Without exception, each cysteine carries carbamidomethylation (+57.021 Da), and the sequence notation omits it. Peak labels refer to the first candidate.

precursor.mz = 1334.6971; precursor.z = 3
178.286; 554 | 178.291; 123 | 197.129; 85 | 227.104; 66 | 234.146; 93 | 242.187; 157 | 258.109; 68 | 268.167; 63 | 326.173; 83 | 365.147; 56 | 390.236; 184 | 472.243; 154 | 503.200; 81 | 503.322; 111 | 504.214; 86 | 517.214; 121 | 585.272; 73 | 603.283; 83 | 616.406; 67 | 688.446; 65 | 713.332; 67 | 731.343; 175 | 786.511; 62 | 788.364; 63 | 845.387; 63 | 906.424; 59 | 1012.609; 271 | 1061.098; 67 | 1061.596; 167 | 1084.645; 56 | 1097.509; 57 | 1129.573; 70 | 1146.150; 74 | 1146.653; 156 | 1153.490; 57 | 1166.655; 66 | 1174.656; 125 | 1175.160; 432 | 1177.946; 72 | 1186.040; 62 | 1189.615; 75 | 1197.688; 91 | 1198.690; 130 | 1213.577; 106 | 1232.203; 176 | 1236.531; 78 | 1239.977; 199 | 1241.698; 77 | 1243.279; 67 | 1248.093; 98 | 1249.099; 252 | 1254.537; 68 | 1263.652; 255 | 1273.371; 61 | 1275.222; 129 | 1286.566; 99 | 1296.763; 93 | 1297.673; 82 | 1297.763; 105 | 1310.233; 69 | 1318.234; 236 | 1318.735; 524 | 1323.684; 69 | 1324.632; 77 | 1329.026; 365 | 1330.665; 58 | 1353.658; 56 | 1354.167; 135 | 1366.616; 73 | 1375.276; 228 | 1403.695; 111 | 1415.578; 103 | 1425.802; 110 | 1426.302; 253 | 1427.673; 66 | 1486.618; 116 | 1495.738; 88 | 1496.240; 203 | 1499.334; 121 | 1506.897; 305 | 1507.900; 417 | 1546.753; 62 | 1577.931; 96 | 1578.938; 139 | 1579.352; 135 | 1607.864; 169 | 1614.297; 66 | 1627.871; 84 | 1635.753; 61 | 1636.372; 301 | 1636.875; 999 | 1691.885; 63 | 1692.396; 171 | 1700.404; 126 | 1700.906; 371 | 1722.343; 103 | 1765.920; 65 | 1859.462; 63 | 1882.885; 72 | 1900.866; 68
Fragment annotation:
y2	234.15
y4	390.24
y5	503.32
y6	616.41
y8	786.51
y10	1012.61
y12	1198.69
y13	1297.76
y15	1507.90
y16	1578.94
y21²⁺	1061.60
y23²⁺	1146.65
y24²⁺	1175.16
y26²⁺	1275.22
y27²⁺	1318.74
y28²⁺	1375.28
y29²⁺	1425.80
y30²⁺	1499.33
y31²⁺	1579.35
y32²⁺	1607.86
y33²⁺	1636.37
y34²⁺	1700.40
y35²⁺	1765.92
b5	472.24
b6	603.28
b7	731.34
b8	788.36
b9	845.39
b13	1366.62
b25²⁺	1248.09
b30²⁺	1495.74
y24-NH3²⁺	1166.66
y27-NH3²⁺	1310.23
y33-NH3²⁺	1627.87
y34-NH3²⁺	1691.89
b2-H2O	197.13
b3-H2O	268.17
b6-H2O	585.27
b7-H2O	713.33
b12-NH3	1236.53
b16-H2O	1635.75
precursor-NH3³⁺	1329.03
internal PE	227.10
internal AGE	258.11
internal PEV	326.17
y29²⁺ M+1	1426.30
b30²⁺ M+1	1496.24
y33²⁺ M+1	1636.88
y34-NH3²⁺ M+1	1692.40
y34²⁺ M+1	1700.91
Assignment: LTAGEMQGGCFTISSIGGLGTTHFAPIVN[+0.9840]APEVAILGVSK
Estimated probability: 65%
Runners-up: none in contention

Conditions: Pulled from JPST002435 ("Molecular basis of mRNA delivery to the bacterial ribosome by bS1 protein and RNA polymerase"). The sample comes from Escherichia coli. Experimental condition: fraction: peptide SEC fraction 5. The protease used was trypsin. Acquisition: HCD on Orbitrap Fusion Lumos.